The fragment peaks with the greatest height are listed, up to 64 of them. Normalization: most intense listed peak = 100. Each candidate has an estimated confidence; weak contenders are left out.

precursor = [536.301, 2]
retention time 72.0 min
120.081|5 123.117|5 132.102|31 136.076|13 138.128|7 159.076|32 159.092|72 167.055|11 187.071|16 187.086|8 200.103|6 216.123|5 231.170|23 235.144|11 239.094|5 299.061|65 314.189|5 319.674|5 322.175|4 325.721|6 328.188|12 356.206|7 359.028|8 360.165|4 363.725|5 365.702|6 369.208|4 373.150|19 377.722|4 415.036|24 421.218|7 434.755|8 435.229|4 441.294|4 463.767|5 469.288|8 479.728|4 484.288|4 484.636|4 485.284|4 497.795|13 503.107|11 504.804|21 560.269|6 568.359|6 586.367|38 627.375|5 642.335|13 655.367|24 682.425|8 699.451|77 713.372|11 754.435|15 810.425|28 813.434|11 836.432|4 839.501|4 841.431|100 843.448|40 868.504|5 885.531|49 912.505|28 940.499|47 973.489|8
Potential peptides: {"DAWLRAQVI": "99%"}
Modifications: none
Molecular formula: C49H78N14O13
Theoretical neutral mass: 1070.5873 Da
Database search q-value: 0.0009
Protein's organism: Homo sapiens
Neutral mass: 1070.587 Da
Residues whose order the peaks leave open: D1-A2
What each peak is: 132.102: y1+ +I, 231.170: y2+ +V, 586.367: y5+ +RAQ, 699.451: y6+ +L, 885.531: y7+ +W, 187.071: b2+ +DA, 373.150: b3+ +W, 642.335: b5+ +LR, 713.372: b6+ +A, 841.431: b7+ +Q, 421.218: b7++, 940.499: b8+ +V, 682.425: y6-NH3+, 868.504: y7-NH3+, 434.755: y7-NH3++, 159.076: a2+, 813.434: a7+, 912.505: a8+, 200.103: int. AQ, 356.206: int. RAQ, 469.288: int. LRAQ, 159.092: imm. W

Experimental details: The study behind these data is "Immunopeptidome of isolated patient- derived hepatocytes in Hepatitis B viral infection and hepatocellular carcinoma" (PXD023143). The sample material stems from Homo sapiens. Sample conditions: extract: HLA-I bound peptides (immunoprecipitation). The workflow contained no protease digestion step. Fragmentation: HCD; instrument: Orbitrap Fusion Lumos.